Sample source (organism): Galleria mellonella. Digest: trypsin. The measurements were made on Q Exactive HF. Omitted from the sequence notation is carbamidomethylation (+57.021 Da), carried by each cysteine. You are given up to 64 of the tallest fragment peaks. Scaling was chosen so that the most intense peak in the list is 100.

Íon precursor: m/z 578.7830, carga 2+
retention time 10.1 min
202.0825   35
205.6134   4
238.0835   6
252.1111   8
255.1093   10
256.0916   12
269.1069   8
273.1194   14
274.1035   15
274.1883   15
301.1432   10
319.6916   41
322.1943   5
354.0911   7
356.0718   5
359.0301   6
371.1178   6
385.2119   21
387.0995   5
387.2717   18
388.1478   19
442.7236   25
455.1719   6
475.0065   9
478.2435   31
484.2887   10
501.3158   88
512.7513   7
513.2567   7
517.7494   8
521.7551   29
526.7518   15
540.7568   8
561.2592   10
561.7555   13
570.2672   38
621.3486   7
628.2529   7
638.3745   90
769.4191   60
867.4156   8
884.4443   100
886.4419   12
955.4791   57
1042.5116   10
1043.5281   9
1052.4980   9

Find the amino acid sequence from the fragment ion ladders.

Precursor neutral mass is 1155.551 Da (m/z 578.7830, charge state 2+).

The y series is read from the C-terminus and starts from water plus a proton (19.018):
y2 274.1883: +255.1705 = tentatively R + V, order unknown
y3 387.2717: +113.0834 = L/I
y4 501.3158: +114.0441 = N
y5 638.3745: +137.0587 = H
y6 769.4191: +131.0446 = M
y7 884.4443: +115.0252 = D
y8 955.4791: +71.0348 = A
y9 1042.5116: +87.0325 = S
End of the y ladder to MH+: 114.05 = N

Reading from the N-terminal end, the b series starts at a proton (1.007):
b2 202.0825: +201.0752 = tentatively N + S, order unknown
b3 273.1194: +71.0369 = A
b4 388.1478: +115.0284 = D

Result: NSADMHNL{255.1705}, incomplete where a mass is shown. I and L are not distinguished.

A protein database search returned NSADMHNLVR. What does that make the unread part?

255.1705 Da is VR, whose residues add up to 255.170.
Whole peptide: calculated 1155.545 Da, measured 1155.551.

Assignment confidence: confident
Fragment assignments:
- b2, 202.0825
- internal HN, 252.1111
- b3-H2O, 255.1093
- b3-NH3, 256.0916
- internal MH, 269.1069
- b3, 273.1194
- internal SAD, 274.1035
- y2, 274.1883
- y5(2+), 319.6916
- b4-NH3, 371.1178
- y6(2+), 385.2119
- y3, 387.2717
- b4, 388.1478
- y7(2+), 442.7236
- internal ADMH, 455.1719
- y8(2+), 478.2435
- y4-NH3, 484.2887
- y4, 501.3158
- y9-H2O(2+), 512.7513
- y9-H2O(2+)+i, 513.2567
- y9(2+), 521.7551
- parent-NH3(2+), 570.2672
- y5-NH3, 621.3486
- y5, 638.3745
- y6, 769.4191
- y7-NH3, 867.4156
- y7, 884.4443
- y8, 955.4791
- y9, 1042.5116